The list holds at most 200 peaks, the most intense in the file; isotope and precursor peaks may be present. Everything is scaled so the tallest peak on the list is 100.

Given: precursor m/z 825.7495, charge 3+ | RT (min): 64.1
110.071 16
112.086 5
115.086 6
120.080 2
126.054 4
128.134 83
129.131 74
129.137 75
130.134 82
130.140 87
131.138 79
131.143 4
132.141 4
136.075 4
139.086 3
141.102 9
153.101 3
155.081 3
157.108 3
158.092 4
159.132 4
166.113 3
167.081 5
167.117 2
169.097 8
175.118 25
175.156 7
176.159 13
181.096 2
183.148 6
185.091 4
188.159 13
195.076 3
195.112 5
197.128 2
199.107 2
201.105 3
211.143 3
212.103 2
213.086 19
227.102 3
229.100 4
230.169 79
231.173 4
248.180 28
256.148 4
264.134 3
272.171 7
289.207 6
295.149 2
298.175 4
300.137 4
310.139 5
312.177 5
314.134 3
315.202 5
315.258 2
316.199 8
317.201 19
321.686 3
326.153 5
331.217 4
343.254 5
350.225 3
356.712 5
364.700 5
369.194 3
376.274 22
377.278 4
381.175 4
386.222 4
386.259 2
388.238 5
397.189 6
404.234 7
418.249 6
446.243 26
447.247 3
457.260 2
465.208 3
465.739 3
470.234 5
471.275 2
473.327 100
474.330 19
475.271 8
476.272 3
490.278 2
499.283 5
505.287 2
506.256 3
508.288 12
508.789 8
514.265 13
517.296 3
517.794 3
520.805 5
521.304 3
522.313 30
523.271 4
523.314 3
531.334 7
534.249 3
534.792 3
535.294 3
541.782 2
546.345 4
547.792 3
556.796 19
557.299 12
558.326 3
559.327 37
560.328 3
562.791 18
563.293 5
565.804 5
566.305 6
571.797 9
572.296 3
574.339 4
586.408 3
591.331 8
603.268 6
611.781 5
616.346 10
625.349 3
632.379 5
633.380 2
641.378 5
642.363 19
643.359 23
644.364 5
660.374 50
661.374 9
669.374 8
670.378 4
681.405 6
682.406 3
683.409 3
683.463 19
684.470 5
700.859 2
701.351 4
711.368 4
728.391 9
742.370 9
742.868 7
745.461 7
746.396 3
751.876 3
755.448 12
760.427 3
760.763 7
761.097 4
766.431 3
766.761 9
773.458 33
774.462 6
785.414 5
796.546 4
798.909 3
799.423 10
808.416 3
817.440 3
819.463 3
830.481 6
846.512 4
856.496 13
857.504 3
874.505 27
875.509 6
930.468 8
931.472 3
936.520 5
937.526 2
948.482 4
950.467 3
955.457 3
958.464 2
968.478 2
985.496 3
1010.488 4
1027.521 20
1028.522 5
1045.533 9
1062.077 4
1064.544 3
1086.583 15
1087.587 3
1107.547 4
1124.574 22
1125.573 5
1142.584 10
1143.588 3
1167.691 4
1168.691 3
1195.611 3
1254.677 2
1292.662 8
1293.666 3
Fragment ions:
y1	376.274
y2	473.327
y3	586.408
y4	683.463
y5	796.546
b1	317.201
b2	388.238
b3	475.271
b4	574.339
y9-H3PO4	1167.691
b3-H2O	457.260
b5-H3PO4	643.359
b8-H3PO4++	499.283
a1	289.207
a4	546.345
imm(R-NH3)	112.086
tag ion	230.169
reporter ion	128.134
reporter ion	129.131
reporter ion	129.137
reporter ion	130.134
reporter ion	130.140
reporter ion	131.138
reporter ion	131.143
reporter ion M+1	132.141
tag ion M+1	231.173
y1 M+1	377.278
y2 M+1	474.330
b3 M+1	476.272
b5-H3PO4 M+1	644.364
y4 M+1	684.470
y9-H3PO4 M+1	1168.691
Candidate: (tmt)-SASVS(ph)PTRNS(ph)SNTLPIPK(tmt) as its M+1 isotope
Probability correct: 30%
Other contenders: (tmt)-SASVS(ph)PTRNSS(ph)NTLPIPK(tmt) as its M+1 isotope - 30%; (tmt)-SASVS(ph)PTRNSSNT(ph)LPIPK(tmt) as its M+1 isotope - 15%

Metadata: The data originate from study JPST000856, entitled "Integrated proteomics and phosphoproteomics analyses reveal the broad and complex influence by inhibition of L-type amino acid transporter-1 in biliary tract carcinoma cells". The sample material stems from Homo sapiens. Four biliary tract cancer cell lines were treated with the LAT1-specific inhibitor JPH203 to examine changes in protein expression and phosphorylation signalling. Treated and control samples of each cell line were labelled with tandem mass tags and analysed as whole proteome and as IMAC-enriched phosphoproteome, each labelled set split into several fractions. Recorded for this sample: strain: KKU-213; material: biliary tract cancer cells; extract: IMAC phosphopeptide enrichment. Proteins were proteolysed with trypsin. Measured on Q Exactive.